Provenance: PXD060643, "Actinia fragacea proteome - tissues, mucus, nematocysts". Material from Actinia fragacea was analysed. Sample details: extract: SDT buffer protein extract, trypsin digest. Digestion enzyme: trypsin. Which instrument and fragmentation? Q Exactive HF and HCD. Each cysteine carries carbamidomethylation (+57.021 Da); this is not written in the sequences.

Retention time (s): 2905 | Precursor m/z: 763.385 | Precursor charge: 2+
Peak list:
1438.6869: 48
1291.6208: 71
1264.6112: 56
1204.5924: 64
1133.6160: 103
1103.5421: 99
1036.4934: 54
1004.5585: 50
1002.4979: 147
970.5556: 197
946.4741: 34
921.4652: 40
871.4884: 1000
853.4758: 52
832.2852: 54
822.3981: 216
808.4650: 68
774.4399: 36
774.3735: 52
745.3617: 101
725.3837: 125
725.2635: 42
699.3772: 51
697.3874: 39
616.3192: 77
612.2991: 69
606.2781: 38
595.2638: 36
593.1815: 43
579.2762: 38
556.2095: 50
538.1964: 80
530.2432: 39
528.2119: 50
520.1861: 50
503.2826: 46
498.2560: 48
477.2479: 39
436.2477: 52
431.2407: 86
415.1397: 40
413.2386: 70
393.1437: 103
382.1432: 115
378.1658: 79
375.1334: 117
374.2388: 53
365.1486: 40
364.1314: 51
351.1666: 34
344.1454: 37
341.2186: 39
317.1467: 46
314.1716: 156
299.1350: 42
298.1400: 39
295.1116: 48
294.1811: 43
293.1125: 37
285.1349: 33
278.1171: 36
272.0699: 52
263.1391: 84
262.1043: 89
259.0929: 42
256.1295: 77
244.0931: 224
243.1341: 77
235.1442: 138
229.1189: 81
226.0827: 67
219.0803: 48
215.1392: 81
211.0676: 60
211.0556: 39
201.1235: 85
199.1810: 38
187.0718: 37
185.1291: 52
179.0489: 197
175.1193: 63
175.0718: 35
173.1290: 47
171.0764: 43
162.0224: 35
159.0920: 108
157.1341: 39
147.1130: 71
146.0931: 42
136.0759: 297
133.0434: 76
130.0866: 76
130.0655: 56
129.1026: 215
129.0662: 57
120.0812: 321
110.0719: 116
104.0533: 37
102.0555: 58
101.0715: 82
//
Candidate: SSSMYVPGTLENIK (confidence 99%)
PTMs: none
Formula: C66H108N16O23S
Theoretical neutral mass: 1524.7494 Da
Explained intensity: 41%
Observed mass: 1524.755 Da
Residues whose order the peaks leave open: G8-L10, N12-I13
Explained peaks: 147.11 -> y1, 374.24 -> y3, 503.28 -> y4, 774.44 -> y7, 871.49 -> y8, 436.25 -> y8²⁺, 970.56 -> y9, 1133.62 -> y10, 175.07 -> b2, 262.10 -> b3, 393.14 -> b4, 556.21 -> b5, 129.10 -> y1-H2O, 130.09 -> y1-NH3, 853.48 -> y8-H2O, 244.09 -> b3-H2O, 375.13 -> b4-H2O, 538.20 -> b5-H2O, 365.15 -> a4, 528.21 -> a5, 256.13 -> PGT internal, 364.13 -> SMY-H2O internal, 382.14 -> SMY internal, 498.26 -> PGTLE internal, 612.30 -> PGTLEN internal, 102.06 -> imm(E), 104.05 -> imm(M), 136.08 -> imm(Y)